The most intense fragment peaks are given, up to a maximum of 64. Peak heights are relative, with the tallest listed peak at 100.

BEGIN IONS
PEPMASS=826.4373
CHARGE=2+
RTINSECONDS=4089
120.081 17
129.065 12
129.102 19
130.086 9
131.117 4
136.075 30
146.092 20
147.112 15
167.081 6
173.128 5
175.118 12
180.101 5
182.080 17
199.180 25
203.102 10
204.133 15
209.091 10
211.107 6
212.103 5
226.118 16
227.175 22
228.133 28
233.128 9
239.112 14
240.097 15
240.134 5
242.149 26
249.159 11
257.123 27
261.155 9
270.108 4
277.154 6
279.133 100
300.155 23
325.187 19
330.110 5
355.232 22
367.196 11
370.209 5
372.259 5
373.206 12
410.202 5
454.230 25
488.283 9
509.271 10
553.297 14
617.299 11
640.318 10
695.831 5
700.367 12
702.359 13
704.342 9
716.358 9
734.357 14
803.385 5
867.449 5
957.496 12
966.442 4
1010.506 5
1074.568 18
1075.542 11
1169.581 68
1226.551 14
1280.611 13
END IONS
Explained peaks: 147.112 = y1 +K, 204.133 = y2 +G, 367.196 = y3 +Y, 454.230 = y4 +S, 553.297 = y5 +V, 700.367 = y6 +F, 957.496 = y9 +GSL, 1169.581 = y11 +PD, 227.175 = b2 +IL, 355.232 = b3 +Q, 129.102 = y1-H2O, 130.086 = y1-NH3, 1280.611 = y12-NH3, 640.318 = y12-H2O^2, 704.342 = y13-H2O^2, 199.180 = a2, 270.108 = int PDG, 370.209 = int LQQ, 120.081 = immonium F, 136.075 = immonium Y
Peptide: ILQQPDGSLFVSYGK (confidence 99%)
Modifications: none | Chemical formula: C76H118N18O23 | Mass error: -1.0 ppm | Intensity explained: 38% | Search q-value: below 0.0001 | Order not shown by the fragments: P5-D6, G7-L9

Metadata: Sample species: Phaeocystis antarctica. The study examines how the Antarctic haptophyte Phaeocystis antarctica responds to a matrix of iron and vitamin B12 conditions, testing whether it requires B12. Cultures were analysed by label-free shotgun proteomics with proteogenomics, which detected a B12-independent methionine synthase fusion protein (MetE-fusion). The proteins were cleaved with trypsin. Note that the instrument was Q Exactive.